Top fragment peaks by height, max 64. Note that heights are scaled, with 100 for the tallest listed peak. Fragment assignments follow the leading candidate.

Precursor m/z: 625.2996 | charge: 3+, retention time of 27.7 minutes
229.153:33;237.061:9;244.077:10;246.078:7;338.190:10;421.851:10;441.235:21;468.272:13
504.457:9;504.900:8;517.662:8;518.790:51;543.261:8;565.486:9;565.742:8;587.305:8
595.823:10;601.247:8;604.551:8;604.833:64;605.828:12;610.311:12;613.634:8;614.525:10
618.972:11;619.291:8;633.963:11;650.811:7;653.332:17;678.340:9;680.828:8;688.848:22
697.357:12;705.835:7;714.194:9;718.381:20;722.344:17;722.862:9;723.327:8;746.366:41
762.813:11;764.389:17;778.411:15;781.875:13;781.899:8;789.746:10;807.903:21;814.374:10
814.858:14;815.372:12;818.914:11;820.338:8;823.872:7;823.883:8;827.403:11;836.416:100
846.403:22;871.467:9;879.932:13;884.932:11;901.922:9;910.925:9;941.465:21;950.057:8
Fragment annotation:
  229.153 y_2 +PI
  441.235 y_4 +PD
  778.411 y_7 +SLH
  941.465 y_8 +Y
  764.389 y_13(2+)
  807.903 y_14(2+) +S
  836.416 y_15(2+) +G
  879.932 y_16(2+) +S
  820.338 b_8
  827.403 y_15-H2O(2+)
  814.374 b_15-H2O(2+)
  814.858 b_15-NH3(2+)
  619.291 prec-H2O(3+)
Sequences that fit: {"DSGSSEEKLYSLHPDPI": 0.99}
Modifications: none; Chemical formula: C81H124N20O31; Calculated monoisotopic mass: 1872.8741 Da; Cleavages seen: 9 of 16; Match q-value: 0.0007; Source protein: Osteopontin (Spp1, P10923); Residues: 23-39; Observed mass: 1872.877 Da

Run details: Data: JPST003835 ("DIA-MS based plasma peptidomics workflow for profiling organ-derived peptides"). The analysed material came from Mus musculus. Keep in mind that nobody digested this sample with a protease before measuring it. Run on timsTOF HT.